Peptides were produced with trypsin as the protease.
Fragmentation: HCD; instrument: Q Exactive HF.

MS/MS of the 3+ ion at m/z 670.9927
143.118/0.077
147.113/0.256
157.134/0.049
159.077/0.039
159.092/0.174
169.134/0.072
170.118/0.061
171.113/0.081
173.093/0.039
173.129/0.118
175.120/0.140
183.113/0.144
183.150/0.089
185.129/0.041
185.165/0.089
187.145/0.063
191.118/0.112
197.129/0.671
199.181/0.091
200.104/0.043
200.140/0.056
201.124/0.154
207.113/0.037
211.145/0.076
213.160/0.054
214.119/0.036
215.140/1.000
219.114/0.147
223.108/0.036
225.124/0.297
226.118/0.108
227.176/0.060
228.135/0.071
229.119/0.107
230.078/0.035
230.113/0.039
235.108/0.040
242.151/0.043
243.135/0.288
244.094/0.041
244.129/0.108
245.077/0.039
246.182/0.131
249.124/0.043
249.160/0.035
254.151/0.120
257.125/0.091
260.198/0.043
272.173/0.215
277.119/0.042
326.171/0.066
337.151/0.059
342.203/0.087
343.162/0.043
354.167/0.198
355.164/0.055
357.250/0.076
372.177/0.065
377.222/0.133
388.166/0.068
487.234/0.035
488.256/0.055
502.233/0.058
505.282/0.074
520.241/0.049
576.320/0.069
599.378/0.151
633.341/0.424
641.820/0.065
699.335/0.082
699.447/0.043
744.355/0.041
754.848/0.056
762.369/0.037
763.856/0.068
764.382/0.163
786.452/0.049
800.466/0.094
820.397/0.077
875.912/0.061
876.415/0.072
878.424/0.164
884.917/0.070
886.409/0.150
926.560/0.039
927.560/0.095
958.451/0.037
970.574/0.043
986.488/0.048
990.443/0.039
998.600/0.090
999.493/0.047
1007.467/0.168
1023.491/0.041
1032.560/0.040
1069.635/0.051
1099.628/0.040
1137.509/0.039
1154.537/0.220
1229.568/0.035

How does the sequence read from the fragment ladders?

The neutral mass is 2009.956 Da for the 3+ precursor at m/z 670.9927.

y series, read from the C-terminus, beginning at water plus a proton (19.018):
y1 147.113: +128.095 = K
y2 246.182: +99.069 = V
y3 377.222: +131.040 = M
y4 505.282: +128.060 = Q
y5 576.320: +71.038 = A
y6 633.341: +57.021 = G
y7 764.382: +131.041 = M
y8 878.424: +114.042 = N
y9 1007.467: +129.043 = E
y10 1154.537: +147.070 = F
Subtract the last y ion from the whole peptide (MH+): 856.43 = a gap that this step does not resolve

b series read N-terminus first; origin at a proton (1.007):
b2 243.135: +242.128 = a mass that would fit E + L/I, or K + N
b3 372.177: +129.042 = E

The complement of y 1154.537 lies 485.26 from b 372.177: a gap that this step does not resolve

That gives (242.128 Da)E(485.26 Da)FENMGAQMVK; these steps do not settle the rest.

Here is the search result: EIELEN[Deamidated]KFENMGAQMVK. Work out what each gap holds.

The gap of 242.128 is EI, calculated 242.127.
The gap of 485.26 is LEN[Deamidated]K, calculated 485.249.
Total: 2009.944 Da calculated, 2009.956 Da from the precursor.

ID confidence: 99%
Fragment assignments:
147.113 y1
200.104 int(AQ)
215.140 a2
225.124 b2-H2O
243.135 b2
244.094 int(EN)
244.129 int(N[Deamidated]K)
245.077 int(EN[Deamidated])
246.182 y2
249.124 int(FE-CO)
257.125 int(GAQ)
277.119 int(FE)
354.167 b3-H2O
372.177 b3
377.222 y3
388.166 int(MGAQ)
488.256 y4-NH3
505.282 y4
520.241 int(EN[Deamidated]KF)
576.320 y5
633.341 y6
641.820 y11^2+
699.335 y12^2+
754.848 y13-H2O^2+
763.856 y13^2+
764.382 y7
820.397 y14^2+
875.912 y15-H2O^2+
876.415 y15-H2O^2+ 13C
878.424 y8
884.917 y15^2+
986.488 b8-H2O
990.443 y9-NH3
1007.467 y9
1137.509 y10-NH3
1154.537 y10
1229.568 b10-H2O